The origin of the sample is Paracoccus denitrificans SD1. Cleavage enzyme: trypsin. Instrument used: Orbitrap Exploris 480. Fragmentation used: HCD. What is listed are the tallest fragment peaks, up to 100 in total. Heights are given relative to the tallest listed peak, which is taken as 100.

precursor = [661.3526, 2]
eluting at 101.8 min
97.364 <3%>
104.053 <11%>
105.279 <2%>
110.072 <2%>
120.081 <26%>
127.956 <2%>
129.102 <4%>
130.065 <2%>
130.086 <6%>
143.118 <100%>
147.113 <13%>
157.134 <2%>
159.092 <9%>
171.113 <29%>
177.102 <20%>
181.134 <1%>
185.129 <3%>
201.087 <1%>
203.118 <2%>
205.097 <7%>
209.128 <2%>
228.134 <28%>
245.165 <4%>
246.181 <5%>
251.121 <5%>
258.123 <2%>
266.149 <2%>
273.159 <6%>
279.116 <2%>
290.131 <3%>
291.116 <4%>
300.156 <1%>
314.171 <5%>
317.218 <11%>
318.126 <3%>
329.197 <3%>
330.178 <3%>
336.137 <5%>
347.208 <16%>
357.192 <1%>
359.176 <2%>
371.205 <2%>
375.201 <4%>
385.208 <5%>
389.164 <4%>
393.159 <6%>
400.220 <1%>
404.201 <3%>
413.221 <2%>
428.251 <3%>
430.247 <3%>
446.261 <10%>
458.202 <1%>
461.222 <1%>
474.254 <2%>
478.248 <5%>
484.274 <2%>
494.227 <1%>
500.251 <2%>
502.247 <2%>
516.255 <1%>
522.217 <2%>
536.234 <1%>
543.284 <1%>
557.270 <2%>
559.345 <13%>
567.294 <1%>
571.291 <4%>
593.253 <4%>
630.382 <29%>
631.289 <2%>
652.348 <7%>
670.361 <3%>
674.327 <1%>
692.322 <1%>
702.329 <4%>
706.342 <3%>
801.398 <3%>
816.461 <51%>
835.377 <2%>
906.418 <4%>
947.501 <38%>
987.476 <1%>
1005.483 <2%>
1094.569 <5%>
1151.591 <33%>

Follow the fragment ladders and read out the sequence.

The precursor ion (m/z 661.3526, charge 2+) has a neutral mass of 1320.691 Da.

The y series goes from the C-terminus, and its starting value is water plus a proton (19.018):
y1 147.113: +128.095 = K
y2 246.181: +99.068 = V
y3 317.218: +71.037 = A
y4 446.261: +129.043 = E
y5 559.345: +113.084 = L/I
y6 630.382: +71.037 = A
y7 816.461: +186.079 = W
y8 947.501: +131.040 = M
y9 1094.569: +147.068 = F
y10 1151.591: +57.022 = G
Final y -> MH+: 170.11 = perhaps A + V, or G + L/I (order unknown)

b series read N-terminus first; origin at a proton (1.007):
b2 171.113: +170.106 = perhaps A + V, or G + L/I (order unknown)
b3 228.134: +57.021 = G
b4 375.201: +147.067 = F
b6 692.322: +317.121 = perhaps M + W (order unknown)
b(n) 1005.483: +313.161 = a gap, not read here
End of the b ladder to MH+ - H2O: 298.20 = a gap, not read here

That gives [170.106 Da]GFMWALEAVK; these steps do not settle the rest. I and L are not distinguished.

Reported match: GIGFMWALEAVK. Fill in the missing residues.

GI weighs 170.106, for the gap of 170.106.
The peptide's calculated mass is 1320.690 Da.

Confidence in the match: 99%
Identified fragments: 104.05 imm(M), 120.08 imm(F), 129.10 y1-18, 130.09 y1-17, 143.12 a2, 147.11 y1, 157.13 AL-28 internal, 159.09 imm(W), 171.11 b2, 177.10 GF-28 internal, 185.13 AL internal, 201.09 EA internal, 205.10 GF internal, 228.13 b3, 246.18 y2, 251.12 FM-28 internal, 258.12 WA internal, 279.12 FM internal, 290.13 MW-28 internal, 300.16 EAV internal, 314.17 ALE internal, 317.22 y3, 318.13 MW internal, 336.14 GFM internal, 347.21 a4, 357.19 b4-18, 371.21 WAL internal, 375.20 b4, 385.21 ALEA internal, 389.16 MWA internal, 400.22 y7-17^2+, 428.25 y4-18, 446.26 y4, 474.25 y8^2+, 500.25 WALE internal, 502.25 MWAL internal, 522.22 GFMW internal, 536.23 FMWA internal, 559.35 y5, 567.29 y10-18^2+, 630.38 y6, 652.35 p-18^2+, 692.32 b6, 816.46 y7, 947.50 y8, 987.48 b9-18, 1005.48 b9, 1094.57 y9, 1151.59 y10